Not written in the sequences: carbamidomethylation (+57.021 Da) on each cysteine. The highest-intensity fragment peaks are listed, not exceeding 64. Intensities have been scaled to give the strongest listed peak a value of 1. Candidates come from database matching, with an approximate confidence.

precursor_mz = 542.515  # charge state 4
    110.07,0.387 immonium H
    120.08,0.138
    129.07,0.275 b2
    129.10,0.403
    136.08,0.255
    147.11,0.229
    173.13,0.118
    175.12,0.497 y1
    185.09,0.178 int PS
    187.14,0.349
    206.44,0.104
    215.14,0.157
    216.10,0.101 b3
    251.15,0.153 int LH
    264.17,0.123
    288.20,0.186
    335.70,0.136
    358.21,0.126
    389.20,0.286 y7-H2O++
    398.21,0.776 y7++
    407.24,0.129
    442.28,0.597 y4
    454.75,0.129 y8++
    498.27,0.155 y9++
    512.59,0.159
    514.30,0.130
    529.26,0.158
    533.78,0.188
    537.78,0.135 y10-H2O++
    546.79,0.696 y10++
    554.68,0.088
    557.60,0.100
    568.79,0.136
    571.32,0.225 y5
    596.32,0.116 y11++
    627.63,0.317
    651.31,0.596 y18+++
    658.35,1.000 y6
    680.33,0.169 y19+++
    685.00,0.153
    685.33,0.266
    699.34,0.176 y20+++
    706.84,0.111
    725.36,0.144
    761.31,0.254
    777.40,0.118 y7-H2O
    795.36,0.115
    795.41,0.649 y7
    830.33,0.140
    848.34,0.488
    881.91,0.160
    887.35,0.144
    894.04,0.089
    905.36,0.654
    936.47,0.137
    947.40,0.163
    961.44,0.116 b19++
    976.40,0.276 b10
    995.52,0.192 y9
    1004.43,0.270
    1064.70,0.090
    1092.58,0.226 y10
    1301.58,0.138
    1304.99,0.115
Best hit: AGSASRTDDDVPSLHSEPVAR - almost certain, 99%
Mods: none
Formula: C88H143N29O35
Intensity explained: 53%
Backbone bonds with an ion: 13 of 20
Organism: Homo sapiens

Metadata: Organism(s): Homo sapiens. Sample details: clinical group: histologically normal; time: adult; material: frontal cortex; extract: basic reversed-phase peptide fractionation; method: basic reversed-phase fractionation, LTQ Orbitrap Elite; fraction: 07. Proteins were subjected to digestion with trypsin. Fragmentation technique: HCD.